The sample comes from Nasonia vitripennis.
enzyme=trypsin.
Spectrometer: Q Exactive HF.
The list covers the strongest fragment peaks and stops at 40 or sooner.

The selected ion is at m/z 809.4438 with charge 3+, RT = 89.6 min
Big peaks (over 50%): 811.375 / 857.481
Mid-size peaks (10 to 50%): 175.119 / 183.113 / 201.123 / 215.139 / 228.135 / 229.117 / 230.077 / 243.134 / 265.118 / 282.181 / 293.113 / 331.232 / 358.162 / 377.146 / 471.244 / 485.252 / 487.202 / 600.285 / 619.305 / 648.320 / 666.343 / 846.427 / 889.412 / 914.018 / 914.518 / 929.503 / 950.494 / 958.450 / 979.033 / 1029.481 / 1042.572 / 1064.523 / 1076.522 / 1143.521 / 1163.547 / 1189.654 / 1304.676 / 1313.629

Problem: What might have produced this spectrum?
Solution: LDELEIPALKDFINNELQALK
Conf.: very high

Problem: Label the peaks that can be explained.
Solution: 201.123 [a_2+], 215.139 [int(EL-CO)], 228.135 [int(IN)], 229.117 [b_2+], 243.134 [int(EL)], 282.181 [int(IPA)], 331.232 [y_3+], 358.162 [b_3+], 471.244 [b_4+], 487.202 [int(DELE)], 600.285 [b_5+], 857.481 [y_15++], 914.018 [y_16++], 914.518 [y_16++ 13C], 929.503 [y_8+], 1189.654 [y_10+], 1304.676 [y_11+]

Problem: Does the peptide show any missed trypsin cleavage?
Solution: 1 missed, following K10.

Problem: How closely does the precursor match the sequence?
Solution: Compared with the calculated m/z (809.4441), the error amounts to -0.4 ppm.

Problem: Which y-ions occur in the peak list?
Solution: y3, y8, y10, y11, y15 and y16.

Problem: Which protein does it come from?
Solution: DUF4795 domain-containing protein (A0A7M7H8P6), residues 550 to 570; it is shared, with other genes numbering 1.